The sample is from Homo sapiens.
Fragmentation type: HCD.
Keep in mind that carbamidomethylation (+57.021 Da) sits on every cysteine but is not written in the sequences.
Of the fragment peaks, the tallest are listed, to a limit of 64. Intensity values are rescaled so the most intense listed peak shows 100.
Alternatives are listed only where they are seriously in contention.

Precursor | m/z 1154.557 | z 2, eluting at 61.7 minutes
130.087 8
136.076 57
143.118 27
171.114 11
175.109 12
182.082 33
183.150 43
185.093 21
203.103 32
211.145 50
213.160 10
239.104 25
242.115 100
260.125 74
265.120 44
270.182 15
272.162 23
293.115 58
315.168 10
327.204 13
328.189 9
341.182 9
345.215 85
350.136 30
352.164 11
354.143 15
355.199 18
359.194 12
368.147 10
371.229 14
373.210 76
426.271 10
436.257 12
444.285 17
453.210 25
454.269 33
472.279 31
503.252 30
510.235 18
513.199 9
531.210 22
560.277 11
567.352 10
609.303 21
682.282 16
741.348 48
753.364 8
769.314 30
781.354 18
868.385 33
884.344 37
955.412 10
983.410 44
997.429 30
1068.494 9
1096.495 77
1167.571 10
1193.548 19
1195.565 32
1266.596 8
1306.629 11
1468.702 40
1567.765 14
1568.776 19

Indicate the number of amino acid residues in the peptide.
22 residues long.

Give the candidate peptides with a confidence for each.
TTGIVLDSGDGVTHN(+0.98)VPIYEGY 99%

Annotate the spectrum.
182.082 y1 +Y, 239.104 y2 +G, 368.147 y3 +E, 531.210 y4 +Y, 741.348 y6 +PI, 1193.548 y10, 203.103 b2 +TT, 260.125 b3 +G, 373.210 b4 +I, 472.279 b5 +V, 1468.702 b15, 1567.765 b16 +V, 350.136 y3-H2O, 513.199 y4-H2O, 185.093 b2-H2O, 242.115 b3-H2O, 355.199 b4-H2O, 454.269 b5-H2O, 567.352 b6-H2O, 175.109 a2, 345.215 a4, 444.285 a5, 143.118 internal GI-CO, 171.114 internal GI, 183.150 internal PI-CO, 211.145 internal PI, 213.160 internal IV, 265.120 internal YE-CO, 270.182 internal GIV, 272.162 internal TGI, 293.115 internal YE, 328.189 internal VLD, 352.164 internal HN(+0.98)V, 354.143 internal THN(+0.98), 371.229 internal TGIV, 453.210 internal VTHN(+0.98), 503.252 internal PIYE, 560.277 internal PIYEG, 136.076 immonium Y, 1568.776 b16 M+1

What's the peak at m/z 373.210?
m/z 373.210, ion b4, the first 4 residues (TTGI), charge 1+.

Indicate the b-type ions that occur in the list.
b2, b3, b4, b5, b15 and b16.

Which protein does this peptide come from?
Actin, alpha skeletal muscle (ACTA1, P68133), residues 150 to 171; number of other genes with the same peptide: 3.